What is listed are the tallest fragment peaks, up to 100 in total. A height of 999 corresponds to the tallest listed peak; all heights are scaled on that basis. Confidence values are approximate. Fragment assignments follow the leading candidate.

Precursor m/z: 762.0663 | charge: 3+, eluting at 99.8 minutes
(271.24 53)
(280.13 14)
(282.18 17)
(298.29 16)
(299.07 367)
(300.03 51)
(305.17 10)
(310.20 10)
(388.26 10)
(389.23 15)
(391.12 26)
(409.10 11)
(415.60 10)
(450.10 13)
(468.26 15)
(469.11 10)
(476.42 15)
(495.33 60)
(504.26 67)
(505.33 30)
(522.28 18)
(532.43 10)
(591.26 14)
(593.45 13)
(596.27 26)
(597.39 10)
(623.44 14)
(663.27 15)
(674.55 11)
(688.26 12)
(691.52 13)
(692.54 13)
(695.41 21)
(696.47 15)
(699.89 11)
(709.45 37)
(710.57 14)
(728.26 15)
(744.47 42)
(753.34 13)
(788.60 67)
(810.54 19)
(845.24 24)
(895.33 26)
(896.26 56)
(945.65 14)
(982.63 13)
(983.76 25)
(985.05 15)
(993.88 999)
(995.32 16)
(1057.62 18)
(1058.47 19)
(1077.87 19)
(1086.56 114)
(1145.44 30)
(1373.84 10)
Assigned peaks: 271.24 = a3 | 299.07 = b3 | 495.33 = b5 | 695.41 = y6 | 709.45 = b7 | 710.57 = b7 13C | 788.60 = y14^2 | 895.33 = y16^2 | 993.88 = y18^2 | 1145.44 = y10
Interpretation: IGQPVTITTDIYGDDVKYTGK
Confidence: 0.99
Mods: none | Elemental formula: C102H162N24O35 | Monoisotopic mass: 2283.1634 Da | Matched intensity: 63% | Bond coverage: 5 of 20 | Source protein: Multidrug export protein EmrA (emrA, P27303) | Protein positions: 268-288 | Order not shown by the fragments: I1-Q3, P4-V5, T6-I7, T8-I11, Y12-D15, V16-K21

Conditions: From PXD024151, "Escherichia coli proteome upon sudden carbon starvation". Material from Escherichia coli was analysed. Recorded for this sample: material: cells. Enzymatic digestion was performed using trypsin. Which instrument and fragmentation? LTQ Orbitrap Elite and CID. Fragment m/z values are accurate only to about 0.5.